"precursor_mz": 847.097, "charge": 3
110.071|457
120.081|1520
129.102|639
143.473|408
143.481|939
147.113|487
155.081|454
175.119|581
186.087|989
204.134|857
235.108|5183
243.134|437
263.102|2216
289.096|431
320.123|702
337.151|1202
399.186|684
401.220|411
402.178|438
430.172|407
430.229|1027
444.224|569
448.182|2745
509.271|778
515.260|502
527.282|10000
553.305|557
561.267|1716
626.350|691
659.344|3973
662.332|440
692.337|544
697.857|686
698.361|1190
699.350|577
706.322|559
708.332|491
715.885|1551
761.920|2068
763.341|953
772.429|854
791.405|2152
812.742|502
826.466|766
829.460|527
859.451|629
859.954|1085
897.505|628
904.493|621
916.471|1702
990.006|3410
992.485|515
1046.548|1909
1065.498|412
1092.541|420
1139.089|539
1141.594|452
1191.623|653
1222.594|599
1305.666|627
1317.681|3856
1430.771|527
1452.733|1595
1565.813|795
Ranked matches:
- DFGQIFNC[Propionamide]LLPDAHASLVPPEGK: 0.90
Mods: propionamide on C8
Chemical formula: C115H175N29O34S
Explained intensity: 72%
Measured neutral mass: 2538.269 Da
Order taken from the database: D1-F2, P11-D12, A13-H14, S16-L17, P20-E21
Fragment matches:
H immonium: 110.071
F immonium: 120.081
y1-H2O+: 129.102
y1+: 147.113
int GQ: 186.087
y2+: 204.134
a2+: 235.108
b2+: 263.102
int NC[Propionamide]: 289.096
b3+: 320.123
int C[Propionamide]LL: 401.220
int NC[Propionamide]L: 402.178
b4-H2O+: 430.172
y4+: 430.229
b4+: 448.182
y5-H2O+: 509.271
int NC[Propionamide]LL: 515.260
y5+: 527.282
y11++: 553.305
b5+: 561.267
y6+: 626.350
y13++: 659.344
b6+: 708.332
y14++: 715.885
y15++: 772.429
y8+: 826.466
y16++: 859.451
y16++ isotope: 859.954
y9+: 897.505
y17++: 916.471
y18++: 990.006
y19++: 1046.548
y21++: 1139.089
b10+: 1222.594
y13+: 1317.681
y14+: 1430.771

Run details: Taxonomy: Caenorhabditis elegans. The sample: treatment: BS3 cross-linking; dose: 0.5 mM BS3; extract: in-gel trypsin digest of cross-linked bands. Cleaved with trypsin. These spectra were measured on Orbitrap Ascend.